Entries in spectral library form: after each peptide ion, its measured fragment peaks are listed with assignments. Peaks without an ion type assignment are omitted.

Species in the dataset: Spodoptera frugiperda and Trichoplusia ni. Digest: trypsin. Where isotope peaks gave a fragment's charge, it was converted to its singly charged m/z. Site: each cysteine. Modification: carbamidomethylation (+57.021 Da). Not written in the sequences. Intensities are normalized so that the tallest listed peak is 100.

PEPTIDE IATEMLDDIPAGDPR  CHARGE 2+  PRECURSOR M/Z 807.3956
157.13: 3 [a2]
173.09: 2 [int. AT]
175.12: 4 [y1]
185.13: 7 [b2]
203.10: 2 [int. TE-CO]
213.09: 2 [int. DP]
217.14: 1 [int. ML-CO]
231.10: 7 [int. TE]
245.13: 1 [int. ML]
254.16: 1 [y2-H2O]
255.15: 2 [y2-NH3]
261.09: 2 [int. EM]
268.17: 4 [b3-H2O]
272.17: 100 [y2]
284.12: 3 [int. ATE-H2O]
286.18: 4 [b3]
302.14: 4 [int. ATE]
341.15: 2 [int. PAGD]
344.14: 2 [int. LDD]
362.14: 5 [int. TEM]
374.17: 1 [int. EML]
387.22: 1 [a4]
397.21: 5 [b4-H2O]
415.22: 3 [b4]
433.18: 4 [int. ATEM]
518.27: 2 [a5]
528.25: 5 [b5-H2O]
546.26: 5 [b5]
595.28: 1 [y6-NH3]
612.31: 33 [y6]
641.33: 1 [b6-H2O]
725.40: 13 [y7]
840.42: 10 [y8]
871.38: 3 [b8-H2O]
889.40: 4 [b8]
955.45: 22 [y9]
1068.53: 19 [y10]
1199.57: 13 [y11]
1328.61: 3 [y12]
1429.67: 4 [y13]
1500.70: 2 [y14]
Confidence in the match: near certain, 99%

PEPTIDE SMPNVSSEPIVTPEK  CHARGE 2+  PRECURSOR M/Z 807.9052
129.10: 34 [y1-H2O]
311.17: 84 [int. PNV]
373.21: 95 [y3]
474.25: 42 [y4]
698.87: 27 [y13(2+)]
783.46: 75 [y7]
999.54: 29 [y9]
1086.57: 100 [y10]
1185.63: 26 [y11]
Confidence in the match: near certain, 99%

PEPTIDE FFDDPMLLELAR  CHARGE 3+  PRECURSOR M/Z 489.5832
120.08: 26 [imm F]
158.09: 5 [y1-NH3]
175.12: 26 [y1]
201.11: 5 [int. PM-CO]
215.14: 5 [int. LE-CO]
229.10: 10 [int. PM]
229.13: 6 [y2-NH3]
243.13: 6 [int. LE]
246.16: 23 [y2]
267.15: 20 [a2]
295.15: 9 [b2]
342.18: 7 [int. PML]
359.24: 31 [y3]
525.20: 10 [b4]
601.37: 100 [y5]
622.25: 11 [b5]
714.45: 47 [y6]
753.29: 21 [b6]
866.37: 18 [b7]
Confidence in the match: near certain, 99%

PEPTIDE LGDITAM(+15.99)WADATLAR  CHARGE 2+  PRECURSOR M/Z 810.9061
159.09: 5 [imm W]
171.11: 4 [b2]
173.09: 2 [int. TA]
175.12: 13 [y1]
187.14: 2 [int. IT-CO]
197.13: 2 [int. IT-H2O]
215.14: 8 [int. IT]
219.08: 4 [int. AM(+15.99)]
246.16: 7 [y2]
258.15: 2 [a3]
286.14: 87 [b3]
312.15: 4 [int. DIT-H2O]
320.13: 4 [int. TAM(+15.99)]
330.17: 4 [int. DIT]
334.12: 2 [int. M(+15.99)W]
359.24: 4 [y3]
387.19: 12 [int. GDIT]
443.26: 2 [y4-NH3]
460.29: 10 [y4]
482.26: 4 [b5-H2O]
493.76: 2 [y9-CH4SO(2+)]
500.27: 2 [b5]
525.76: 4 [y9(2+)]
531.32: 44 [y5]
553.30: 2 [b6-H2O]
571.31: 4 [b6]
646.35: 28 [y6]
654.35: 2 [b7-CH4SO]
717.39: 57 [y7]
903.47: 100 [y8]
986.51: 64 [y9-CH4SO]
1050.51: 44 [y9]
1057.54: 74 [y10-CH4SO]
1121.54: 55 [y10]
1158.59: 93 [y11-CH4SO]
1204.58: 2 [y11-H2O]
1222.59: 69 [y11]
Confidence in the match: near certain, 99%